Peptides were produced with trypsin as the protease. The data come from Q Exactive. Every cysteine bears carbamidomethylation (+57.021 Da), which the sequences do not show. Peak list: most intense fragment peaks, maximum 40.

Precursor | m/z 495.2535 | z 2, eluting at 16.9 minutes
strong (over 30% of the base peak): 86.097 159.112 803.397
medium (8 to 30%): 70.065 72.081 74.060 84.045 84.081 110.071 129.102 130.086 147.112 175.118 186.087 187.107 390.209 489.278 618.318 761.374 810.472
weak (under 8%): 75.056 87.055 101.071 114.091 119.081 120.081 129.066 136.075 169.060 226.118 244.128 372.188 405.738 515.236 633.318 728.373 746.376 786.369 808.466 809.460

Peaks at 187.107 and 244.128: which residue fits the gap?
Gap: 57.021 | Match: glycine (G) | Residue mass: 57.021

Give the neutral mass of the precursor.
Multiplying (m/z − 1.00728) by 2 gives a neutral mass of 988.492 Da.

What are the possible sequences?
1) SVGQEVQSR (confidence 0.99)

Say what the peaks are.
72.08 imm(V)
84.05 imm(E-H2O)
101.07 imm(Q)
159.11 a2
175.12 y1
186.09 int(GQ)
187.11 b2
226.12 b3-H2O
244.13 b3
372.19 b4
390.21 y3
489.28 y4
618.32 y5
746.38 y6
786.37 y7-NH3
803.40 y7